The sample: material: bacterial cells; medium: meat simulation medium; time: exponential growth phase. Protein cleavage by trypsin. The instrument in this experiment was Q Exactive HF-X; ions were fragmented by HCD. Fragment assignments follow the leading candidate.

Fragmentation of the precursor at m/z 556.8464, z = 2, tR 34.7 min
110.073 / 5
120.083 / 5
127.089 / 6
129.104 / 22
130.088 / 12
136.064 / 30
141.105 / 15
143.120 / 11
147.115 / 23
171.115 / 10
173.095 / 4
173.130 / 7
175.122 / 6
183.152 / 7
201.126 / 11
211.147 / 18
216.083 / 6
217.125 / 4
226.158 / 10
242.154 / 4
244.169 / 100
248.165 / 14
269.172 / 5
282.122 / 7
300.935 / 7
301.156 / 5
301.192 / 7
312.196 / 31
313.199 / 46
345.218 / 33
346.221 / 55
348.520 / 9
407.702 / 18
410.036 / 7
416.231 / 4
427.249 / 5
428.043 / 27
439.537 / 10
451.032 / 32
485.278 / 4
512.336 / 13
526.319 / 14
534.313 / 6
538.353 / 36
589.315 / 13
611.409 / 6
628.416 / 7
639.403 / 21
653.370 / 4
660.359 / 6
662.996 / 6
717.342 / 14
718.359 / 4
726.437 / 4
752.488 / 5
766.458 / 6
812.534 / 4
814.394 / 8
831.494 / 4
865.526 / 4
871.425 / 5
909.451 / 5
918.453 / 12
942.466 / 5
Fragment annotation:
y1 +K	147.115
y2 +T	248.165
y6	628.416
y8 +IA	812.534
b2 +(cam)-KD	301.156
b4 +IA	485.278
b6 +PA	653.370
b7 +L	766.458
b8 +V	865.526
y1-H2O	129.104
y1-NH3	130.088
Top candidate: (cam)-KDIAPALVTK (doubtful); else KD(cam)IAPALVTK (doubtful)
Same sequence; the site is what is uncertain.